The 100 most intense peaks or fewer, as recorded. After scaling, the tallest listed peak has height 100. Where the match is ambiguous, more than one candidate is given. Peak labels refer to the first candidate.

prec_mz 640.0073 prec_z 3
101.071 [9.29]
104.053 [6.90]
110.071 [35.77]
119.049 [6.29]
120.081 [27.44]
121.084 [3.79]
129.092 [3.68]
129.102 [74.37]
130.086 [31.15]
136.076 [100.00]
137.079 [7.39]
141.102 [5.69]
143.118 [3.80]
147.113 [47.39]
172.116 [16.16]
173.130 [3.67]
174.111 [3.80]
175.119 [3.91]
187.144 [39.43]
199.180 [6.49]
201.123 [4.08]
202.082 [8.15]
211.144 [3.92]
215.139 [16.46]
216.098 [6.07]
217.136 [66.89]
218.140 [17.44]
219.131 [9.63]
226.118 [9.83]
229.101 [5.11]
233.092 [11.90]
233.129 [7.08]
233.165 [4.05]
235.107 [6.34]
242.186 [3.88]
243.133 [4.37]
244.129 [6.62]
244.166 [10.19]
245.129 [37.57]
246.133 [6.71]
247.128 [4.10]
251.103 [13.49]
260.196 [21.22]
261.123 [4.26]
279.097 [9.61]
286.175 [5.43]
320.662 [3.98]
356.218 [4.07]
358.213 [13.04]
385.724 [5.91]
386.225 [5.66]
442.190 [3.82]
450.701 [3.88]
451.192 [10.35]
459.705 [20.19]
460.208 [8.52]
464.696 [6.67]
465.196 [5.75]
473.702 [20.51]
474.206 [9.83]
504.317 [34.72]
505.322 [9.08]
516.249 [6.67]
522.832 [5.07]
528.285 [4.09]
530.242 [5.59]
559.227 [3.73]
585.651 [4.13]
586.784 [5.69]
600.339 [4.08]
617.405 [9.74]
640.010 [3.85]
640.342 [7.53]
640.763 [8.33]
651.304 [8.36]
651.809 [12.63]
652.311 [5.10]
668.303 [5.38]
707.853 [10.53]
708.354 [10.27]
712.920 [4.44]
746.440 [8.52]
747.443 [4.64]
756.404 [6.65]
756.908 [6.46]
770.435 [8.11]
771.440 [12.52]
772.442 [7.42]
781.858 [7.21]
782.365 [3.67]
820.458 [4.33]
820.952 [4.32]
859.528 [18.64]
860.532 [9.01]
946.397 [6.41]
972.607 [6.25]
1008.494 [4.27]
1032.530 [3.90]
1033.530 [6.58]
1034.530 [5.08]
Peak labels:
- 147.113: y(1) +K
- 260.196: y(2) +I
- 504.317: y(4) +PF
- 617.405: y(5) +L
- 746.440: y(6) +E
- 859.528: y(7) +I
- 972.607: y(8) +I
- 756.404: y(13)^2+
- 820.458: y(14)^2+ +K
- 585.651: y(15)^3+ +D
- 279.097: b(2) +YD
- 261.123: b(4)^2+ +KN
- 946.397: b(8)
- 473.702: b(8)^2+
- 530.242: b(9)^2+ +I
- 586.784: b(10)^2+ +I
- 651.304: b(11)^2+ +E
- 707.853: b(12)^2+ +L
- 129.102: y(1)-H2O
- 130.086: y(1)-NH3
- 242.186: y(2)-H2O
- 464.696: b(8)-H2O^2+
- 251.103: a(2)
- 202.082: int NS
- 211.144: int LP
- 215.139: int IE-CO
- 243.133: int IE
- 244.129: int DK
- 245.129: int PF
- 356.218: int IIE
- 358.213: int LPF
- 110.071: imm. H
- 120.081: imm. F
- 136.076: imm. Y
- 121.084: imm. F iso1
- 137.079: imm. Y iso1
- 246.133: int PF iso1
- 465.196: b(8)-H2O^2+ iso1
- 474.206: b(8)^2+ iso1
- 505.322: y(4) iso1
- 651.809: b(11)^2+ iso1
- 652.311: b(11)^2+ iso2
- 708.354: b(12)^2+ iso1
- 747.443: y(6) iso1
- 756.908: y(13)^2+ iso1
- 860.532: y(7) iso1
Top hit: YDKNSNSHIIELPFIK (confidence 99%)
Modifications: none; Calculated mass: 1916.9996 Da; Matched intensity: 61%; Bonds covered: 11 of 15; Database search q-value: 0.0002; Protein's organism: Salmo salar; Precursor neutral mass: 1917.000 Da; Order not shown by the fragments: S5-H8, P13-F14

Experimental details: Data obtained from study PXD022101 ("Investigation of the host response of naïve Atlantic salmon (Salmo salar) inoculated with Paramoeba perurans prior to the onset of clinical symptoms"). Source organism: Salmo salar. Recorded for this sample: material: blood serum. Peptides were produced with trypsin as the protease. Instrument used: Q Exactive. Fragmentation used: HCD.